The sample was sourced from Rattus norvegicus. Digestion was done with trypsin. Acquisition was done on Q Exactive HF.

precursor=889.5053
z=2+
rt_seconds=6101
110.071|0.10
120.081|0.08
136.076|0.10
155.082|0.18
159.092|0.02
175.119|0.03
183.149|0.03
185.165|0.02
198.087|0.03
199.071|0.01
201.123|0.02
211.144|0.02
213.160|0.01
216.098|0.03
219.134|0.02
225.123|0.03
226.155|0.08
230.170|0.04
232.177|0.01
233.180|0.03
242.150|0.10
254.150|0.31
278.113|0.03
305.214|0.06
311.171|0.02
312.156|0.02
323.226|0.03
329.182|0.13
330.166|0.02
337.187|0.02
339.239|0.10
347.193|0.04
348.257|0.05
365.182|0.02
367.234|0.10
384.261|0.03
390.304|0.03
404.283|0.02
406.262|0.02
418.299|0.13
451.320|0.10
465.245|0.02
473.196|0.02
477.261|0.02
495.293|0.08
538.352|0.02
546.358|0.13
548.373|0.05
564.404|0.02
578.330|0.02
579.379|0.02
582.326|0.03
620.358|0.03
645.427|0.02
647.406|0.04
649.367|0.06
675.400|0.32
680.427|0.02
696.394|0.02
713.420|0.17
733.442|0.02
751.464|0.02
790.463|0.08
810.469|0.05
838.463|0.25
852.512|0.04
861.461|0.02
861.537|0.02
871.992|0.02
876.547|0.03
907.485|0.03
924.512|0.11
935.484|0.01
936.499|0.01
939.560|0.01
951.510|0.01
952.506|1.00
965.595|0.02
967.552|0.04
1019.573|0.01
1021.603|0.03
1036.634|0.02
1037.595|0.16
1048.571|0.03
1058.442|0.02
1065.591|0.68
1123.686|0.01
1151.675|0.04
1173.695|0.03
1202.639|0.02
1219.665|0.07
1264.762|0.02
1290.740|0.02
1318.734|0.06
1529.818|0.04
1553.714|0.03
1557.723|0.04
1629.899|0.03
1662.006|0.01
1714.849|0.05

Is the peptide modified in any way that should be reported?
Yes. Reportable: a TMTpro tag on the N-terminus.

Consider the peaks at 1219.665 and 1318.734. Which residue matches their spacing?
The step is 99.069; valine (V) has residue mass 99.068 and matches it.

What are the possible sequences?
(+304.21)-LQEYNIPGVIQSL (0.99)

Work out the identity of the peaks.
y2 (219.13), y3 (347.19), y7 (713.42), b1 (418.30), b2 (546.36), b3 (675.40), b4 (838.46), b5 (952.51), b6 (1065.59), b8 (1219.67), b9 (1318.73), y2-H2O (201.12), y3-H2O (329.18), y3-NH3 (330.17), y7-NH3 (696.39), b5-NH3 (935.48), b6-NH3 (1048.57), b8-NH3 (1202.64), a1 (390.30), a3 (647.41), a4 (810.47), a5 (924.51), a6 (1037.60), a9 (1290.74), int(PG) (155.08), int(IP-CO) (183.15), int(VI-CO) (185.17), int(QS-H2O) (198.09), int(IP) (211.14), int(VI) (213.16), int(QS) (216.10), int(IQ) (242.15), int(PGV) (254.15), int(YN) (278.11), int(IPGV) (367.23), int(PGVIQ) (495.29), int(PGVIQS) (582.33), imm(Y) (136.08), cleaved tag (305.21)

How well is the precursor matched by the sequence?
Theory gives m/z 889.5046; the error is then +0.8 ppm.

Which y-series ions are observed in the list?
y2, y3 and y7.

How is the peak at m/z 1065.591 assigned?
What appears at m/z 1065.591 is b6, namely the first 6 residues (LQEYNI), charge 1+.

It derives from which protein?
Phosphatidate cytidylyltransferase 2 (Cds2, Q91XU8), residues 311 to 323.